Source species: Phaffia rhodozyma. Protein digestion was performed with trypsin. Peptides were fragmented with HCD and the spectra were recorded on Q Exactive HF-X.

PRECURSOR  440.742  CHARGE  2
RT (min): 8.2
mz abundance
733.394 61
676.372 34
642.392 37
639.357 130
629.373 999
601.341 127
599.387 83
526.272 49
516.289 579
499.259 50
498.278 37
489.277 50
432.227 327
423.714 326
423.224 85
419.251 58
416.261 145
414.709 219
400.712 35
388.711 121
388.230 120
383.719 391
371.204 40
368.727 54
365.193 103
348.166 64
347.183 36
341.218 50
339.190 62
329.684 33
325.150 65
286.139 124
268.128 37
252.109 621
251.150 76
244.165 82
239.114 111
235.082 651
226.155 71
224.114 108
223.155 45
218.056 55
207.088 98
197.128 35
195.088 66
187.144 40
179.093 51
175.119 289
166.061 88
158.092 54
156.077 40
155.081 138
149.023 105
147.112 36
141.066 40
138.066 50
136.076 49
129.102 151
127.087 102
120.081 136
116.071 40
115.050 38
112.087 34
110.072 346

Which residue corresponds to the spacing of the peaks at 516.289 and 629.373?
Difference 113.084, in line with leucine or isoleucine (L/I) (residue mass 113.084).

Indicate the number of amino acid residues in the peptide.
A total of 7 residues.

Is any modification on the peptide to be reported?
No, none to report.

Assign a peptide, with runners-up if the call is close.
NHLQNVR
Match probability: 0.99
Alternative assignments: none close

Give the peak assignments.
Imm-H: 110.07
Imm-R-NH3: 112.09
y1-NH3: 158.09
y1: 175.12
internal HL-CO: 223.16
a2: 224.11
b2-NH3: 235.08
internal HL: 251.15
b2: 252.11
b3-H2O: 347.18
b3-NH3: 348.17
b3: 365.19
y3-NH3: 371.20
y6²⁺: 383.72
y3: 388.23
precursor-NH3²⁺: 432.23
y4-H2O: 498.28
y4-NH3: 499.26
y4: 516.29
y5: 629.37

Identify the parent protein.
U1 small nuclear ribonucleoprotein C (A0A0F7SFY8), residues 29 to 35.

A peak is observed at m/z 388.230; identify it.
m/z 388.230 is due to y3, that is, the last 3 residues (NVR), charge 1+.

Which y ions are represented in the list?
y1, y3, y4, y5 and y6.